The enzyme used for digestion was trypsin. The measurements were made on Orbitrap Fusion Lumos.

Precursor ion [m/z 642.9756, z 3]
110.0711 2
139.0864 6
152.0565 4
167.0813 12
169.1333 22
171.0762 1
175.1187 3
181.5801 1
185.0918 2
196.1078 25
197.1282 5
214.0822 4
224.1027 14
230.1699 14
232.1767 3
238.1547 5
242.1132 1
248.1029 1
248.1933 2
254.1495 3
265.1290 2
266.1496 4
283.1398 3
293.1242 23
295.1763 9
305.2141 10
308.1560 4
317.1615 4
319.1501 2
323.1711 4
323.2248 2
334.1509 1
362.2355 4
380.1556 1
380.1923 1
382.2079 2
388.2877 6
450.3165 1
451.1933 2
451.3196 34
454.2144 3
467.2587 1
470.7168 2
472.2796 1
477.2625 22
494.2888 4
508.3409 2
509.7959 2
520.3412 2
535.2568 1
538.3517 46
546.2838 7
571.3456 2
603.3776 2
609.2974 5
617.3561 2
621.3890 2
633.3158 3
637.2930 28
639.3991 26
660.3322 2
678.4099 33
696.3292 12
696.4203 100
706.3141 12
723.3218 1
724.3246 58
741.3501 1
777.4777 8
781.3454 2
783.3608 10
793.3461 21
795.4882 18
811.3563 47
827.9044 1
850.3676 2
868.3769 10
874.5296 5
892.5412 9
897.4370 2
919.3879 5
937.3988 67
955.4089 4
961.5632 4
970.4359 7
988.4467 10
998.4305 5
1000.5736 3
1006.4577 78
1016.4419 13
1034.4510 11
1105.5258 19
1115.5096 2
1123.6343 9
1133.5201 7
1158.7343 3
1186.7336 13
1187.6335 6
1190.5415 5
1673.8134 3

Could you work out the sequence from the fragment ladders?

The precursor m/z of 642.9756 at charge 3+ translates to a neutral mass of 1925.905 Da.

Stepping through the y ions from the C-terminus, beginning from water plus a proton (19.018):
y1 451.3196: +432.3018 = K(+304.21)
y2 538.3517: +87.0321 = S
y3 639.3991: +101.0474 = T
y4 696.4203: +57.0212 = G
y5 795.4882: +99.0679 = V
y6 892.5412: +97.0530 = P
Intact peptide (MH+) less the final y ion: 1034.37 = a gap of unknown composition

b ladder from the N-terminus, baseline proton = 1.007:
b1 362.2355: +361.2282 = G with the terminal +304.21
b2 477.2625: +115.0270 = D
b3 637.2930: +160.0305 = C(+57.02)
b4 724.3246: +87.0316 = S
b5 811.3563: +87.0317 = S
b6 868.3769: +57.0206 = G

Across the two ladders, b 868.3769 to the complement of y 892.5412: 167.00 = S(+79.97)

The match is (+304.21)-GDC(+57.02)SSGS(+79.97)PVGTSK(+304.21) (calculated mass 1925.905 Da).

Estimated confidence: 0.99
Ion assignments:
451.3196	y1
538.3517	y2
639.3991	y3
696.4203	y4
795.4882	y5
892.5412	y6
362.2355	b1
477.2625	b2
637.2930	b3
724.3246	b4
811.3563	b5
868.3769	b6
520.3412	y2-18
621.3890	y3-18
678.4099	y4-18
777.4777	y5-18
874.5296	y6-18
961.5632	y7-98
509.7959	y8-98(2+)
706.3141	b4-18
793.3461	b5-18
850.3676	b6-18
937.3988	b7-98
1034.4510	b8-98
1133.5201	b9-98
1190.5415	b10-98
609.2974	a3
696.3292	a4
783.3608	a5
169.1333	internal-PV-28
197.1282	internal-PV
254.1495	internal-PVG
305.2141	tag ion